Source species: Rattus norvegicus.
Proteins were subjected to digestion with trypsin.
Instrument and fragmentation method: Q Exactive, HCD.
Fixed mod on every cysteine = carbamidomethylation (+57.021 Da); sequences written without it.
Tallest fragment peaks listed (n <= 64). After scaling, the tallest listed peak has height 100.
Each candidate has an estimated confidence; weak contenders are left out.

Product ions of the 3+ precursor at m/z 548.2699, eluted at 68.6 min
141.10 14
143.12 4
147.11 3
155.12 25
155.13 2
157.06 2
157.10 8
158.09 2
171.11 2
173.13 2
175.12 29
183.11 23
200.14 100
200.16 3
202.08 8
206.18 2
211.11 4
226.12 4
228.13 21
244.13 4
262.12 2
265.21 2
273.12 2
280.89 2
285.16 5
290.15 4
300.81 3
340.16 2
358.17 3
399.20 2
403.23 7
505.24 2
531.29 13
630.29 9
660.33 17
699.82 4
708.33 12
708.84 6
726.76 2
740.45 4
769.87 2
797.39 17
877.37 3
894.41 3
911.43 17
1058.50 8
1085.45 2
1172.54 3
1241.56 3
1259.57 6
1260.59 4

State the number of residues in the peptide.
Residues: 14.

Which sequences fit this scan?
NIGVSNFNHEQLDR
Assignment confidence: high

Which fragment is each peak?
a2 200.14, y1 175.12, b2 228.13, y6 797.39, y7 911.43, y5 660.33, y4 531.29, y10++ 630.29, y8 1058.50, GV internal 157.10, SN internal 202.08, y3 403.23, y10 1259.57, b3 285.16, y2 290.15, y12-NH3++ 699.82, GVS-H2O internal 226.12, IG-CO internal 143.12, GVS internal 244.13, b2-NH3 211.11, y9 1172.54, y10-H2O 1241.56, GVSN internal 358.17, y7-NH3 894.41, IG internal 171.11, y6++ 399.20, y2-NH3 273.12, y1-NH3 158.09, NF internal 262.12

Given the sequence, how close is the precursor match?
Calc. m/z 548.2693, error +1.2 ppm.